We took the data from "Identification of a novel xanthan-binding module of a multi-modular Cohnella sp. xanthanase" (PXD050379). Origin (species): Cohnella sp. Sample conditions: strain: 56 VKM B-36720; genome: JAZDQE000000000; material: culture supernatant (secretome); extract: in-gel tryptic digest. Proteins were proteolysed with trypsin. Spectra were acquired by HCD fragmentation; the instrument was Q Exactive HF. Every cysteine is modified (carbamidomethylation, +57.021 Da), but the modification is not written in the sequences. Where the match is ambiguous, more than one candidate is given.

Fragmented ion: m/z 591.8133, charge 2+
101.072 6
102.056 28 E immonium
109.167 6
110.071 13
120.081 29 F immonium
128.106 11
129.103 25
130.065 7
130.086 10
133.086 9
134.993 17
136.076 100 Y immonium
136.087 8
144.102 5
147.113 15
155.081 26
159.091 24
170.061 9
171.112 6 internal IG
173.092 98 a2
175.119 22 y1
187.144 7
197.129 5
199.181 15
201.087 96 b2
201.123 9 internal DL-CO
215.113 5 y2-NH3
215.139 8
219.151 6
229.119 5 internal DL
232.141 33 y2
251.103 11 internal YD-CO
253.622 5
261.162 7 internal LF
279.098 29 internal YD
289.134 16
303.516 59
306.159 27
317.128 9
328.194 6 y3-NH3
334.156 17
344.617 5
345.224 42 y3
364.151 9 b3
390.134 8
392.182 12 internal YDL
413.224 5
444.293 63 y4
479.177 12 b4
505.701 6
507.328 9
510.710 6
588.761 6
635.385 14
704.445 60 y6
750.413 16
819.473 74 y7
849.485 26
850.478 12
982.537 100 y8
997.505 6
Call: AEYDLFVIGR
Confidence: 99%
Close rivals: none close
Modifications: none; Precursor mass error: +3.4 ppm; Intensity explained: 64%; Backbone bonds with an ion: 7 of 9; Residues whose order the peaks leave open: A1-E2, L5-F6